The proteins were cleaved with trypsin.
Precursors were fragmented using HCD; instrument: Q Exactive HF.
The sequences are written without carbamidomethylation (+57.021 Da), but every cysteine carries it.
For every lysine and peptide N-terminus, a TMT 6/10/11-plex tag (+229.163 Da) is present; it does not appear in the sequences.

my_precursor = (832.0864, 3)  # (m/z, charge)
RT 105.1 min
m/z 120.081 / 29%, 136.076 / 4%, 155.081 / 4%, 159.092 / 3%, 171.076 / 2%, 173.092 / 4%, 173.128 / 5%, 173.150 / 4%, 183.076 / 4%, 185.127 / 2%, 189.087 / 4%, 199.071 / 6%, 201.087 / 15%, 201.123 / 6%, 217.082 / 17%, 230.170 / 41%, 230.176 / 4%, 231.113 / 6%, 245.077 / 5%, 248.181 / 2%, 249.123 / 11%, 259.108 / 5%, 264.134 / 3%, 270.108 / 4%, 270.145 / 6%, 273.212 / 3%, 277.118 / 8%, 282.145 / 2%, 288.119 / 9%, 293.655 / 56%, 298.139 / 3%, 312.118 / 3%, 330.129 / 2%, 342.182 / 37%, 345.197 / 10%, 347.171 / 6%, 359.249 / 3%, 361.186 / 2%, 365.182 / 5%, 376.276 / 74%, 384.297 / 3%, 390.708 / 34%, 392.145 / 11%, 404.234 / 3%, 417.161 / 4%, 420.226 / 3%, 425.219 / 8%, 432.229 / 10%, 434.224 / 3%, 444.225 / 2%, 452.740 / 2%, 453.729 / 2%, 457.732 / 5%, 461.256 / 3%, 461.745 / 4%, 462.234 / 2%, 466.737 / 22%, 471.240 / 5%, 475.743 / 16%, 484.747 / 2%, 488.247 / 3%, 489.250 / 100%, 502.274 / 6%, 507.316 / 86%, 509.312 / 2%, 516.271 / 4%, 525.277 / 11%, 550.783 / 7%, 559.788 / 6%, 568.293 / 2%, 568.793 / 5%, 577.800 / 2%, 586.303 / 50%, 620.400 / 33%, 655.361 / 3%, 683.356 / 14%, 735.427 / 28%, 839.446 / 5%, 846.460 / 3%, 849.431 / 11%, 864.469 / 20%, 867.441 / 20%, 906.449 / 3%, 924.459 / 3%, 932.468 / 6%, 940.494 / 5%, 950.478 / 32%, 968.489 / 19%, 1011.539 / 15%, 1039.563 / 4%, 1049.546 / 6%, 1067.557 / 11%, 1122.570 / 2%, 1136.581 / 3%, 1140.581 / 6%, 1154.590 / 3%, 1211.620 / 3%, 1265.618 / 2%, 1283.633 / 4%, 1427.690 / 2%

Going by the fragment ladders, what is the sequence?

A precursor at m/z 832.0864 with charge 3+ means a neutral mass of 2493.237 Da.

y series, read from the C-terminus, beginning at water plus a proton (19.018):
y1 376.276: +357.258 = K(+229.16)
y2 507.316: +131.040 = M
y3 620.400: +113.084 = L/I
y4 735.427: +115.027 = D
y5 864.469: +129.042 = E
y6 1011.539: +147.070 = F
y7 1140.581: +129.042 = E
y8 1211.620: +71.039 = A
y10 1427.690: +216.070 = possibly D + T, or E + S (order not shown)
From the last y ion up to MH+: 1066.55 = a stretch that the mass alone does not identify

The b ladder begins at 1.007 (a proton) and is read from the N-terminus:
b1 345.197: +344.190 = D with the terminal +229.16
b2 432.229: +87.032 = S
b3 489.250: +57.021 = G
b4 586.303: +97.053 = P
b5 683.356: +97.053 = P
b7 867.441: +184.085 = possibly P + S (order not shown)
b8 968.489: +101.048 = T
b9 1067.557: +99.068 = V
b10 1154.590: +87.033 = S
b11 1283.633: +129.043 = E

Putting the steps together: DSGPP{184.085}TVSEAEFEDLMK. This is not a full sequence. I and L are not distinguished.

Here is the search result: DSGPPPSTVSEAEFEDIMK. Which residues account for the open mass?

184.085: PS, 184.085 by calculation
Total: 2493.235 Da calculated, 2493.237 Da from the precursor.

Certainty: confident
Ions assigned:
489.250	b3
507.316	y2
376.276	y1
586.303	b4
230.170	cleaved tag
620.400	y3
950.478	b8-H2O
120.081	Imm-F
735.427	y4
864.469	y5
867.441	b7
968.489	b8
217.082	int. SE
1011.539	y6
201.087	int. EA
683.356	b5
392.145	int. FED
849.431	b7-H2O
1067.557	b9
249.123	int. EF-CO
345.197	b1
432.229	b2
288.119	int. SEA
277.118	int. EF
1049.546	b9-H2O
201.123	int. TV
199.071	int. SE-H2O
1140.581	y7
940.494	a8
471.240	b3-H2O
839.446	a7
245.077	int. ED
173.128	int. TV-CO
259.108	int. EF-H2O
1039.563	a9
173.092	int. EA-CO
417.161	int. SEAE
183.076	int. EA-H2O
1283.633	b11
155.081	int. GP
189.087	int. ST
270.108	int. SEA-H2O
404.234	a2
461.256	a3
1136.581	b10-H2O
846.460	y5-H2O
1211.620	y8
1154.590	b10
264.134	int. PPS-H2O
906.449	y14++
312.118	int. EAE-H2O
655.361	a5
359.249	y1-NH3
282.145	int. PPS
1427.690	y10
1122.570	y7-H2O
1265.618	b11-H2O
330.129	int. EAE
568.293	b4-H2O
171.076	int. ST-H2O